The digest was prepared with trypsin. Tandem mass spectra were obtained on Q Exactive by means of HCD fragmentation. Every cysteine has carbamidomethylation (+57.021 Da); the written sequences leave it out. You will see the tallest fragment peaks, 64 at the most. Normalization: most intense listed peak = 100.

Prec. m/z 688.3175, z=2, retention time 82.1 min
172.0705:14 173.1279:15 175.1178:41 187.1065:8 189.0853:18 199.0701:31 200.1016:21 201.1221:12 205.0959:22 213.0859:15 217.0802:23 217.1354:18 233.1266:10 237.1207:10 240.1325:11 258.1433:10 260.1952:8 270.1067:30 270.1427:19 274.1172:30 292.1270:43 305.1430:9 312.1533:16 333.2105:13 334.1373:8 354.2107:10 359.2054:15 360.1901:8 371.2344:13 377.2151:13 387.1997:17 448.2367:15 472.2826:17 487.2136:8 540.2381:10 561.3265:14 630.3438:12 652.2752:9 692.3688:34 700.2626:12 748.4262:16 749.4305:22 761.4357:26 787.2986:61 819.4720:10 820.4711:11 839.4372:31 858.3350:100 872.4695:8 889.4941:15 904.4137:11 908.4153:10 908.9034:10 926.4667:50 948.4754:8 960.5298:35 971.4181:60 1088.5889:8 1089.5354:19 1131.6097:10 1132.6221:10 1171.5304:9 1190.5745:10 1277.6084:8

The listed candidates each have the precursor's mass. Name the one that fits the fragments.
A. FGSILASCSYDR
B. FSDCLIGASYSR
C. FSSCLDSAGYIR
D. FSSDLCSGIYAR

Candidate A: FGSILASCSYDR.

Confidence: 0.99
Interpreted peaks:
y1	175.1178
y4	540.2381
y5	700.2626
y6	787.2986
y7	858.3350
y8	971.4181
y10	1171.5304
b2	205.0959
b3	292.1270
b3-H2O	274.1172
b4-H2O	387.1997
int GSI-H2O	240.1325
int GSI	258.1433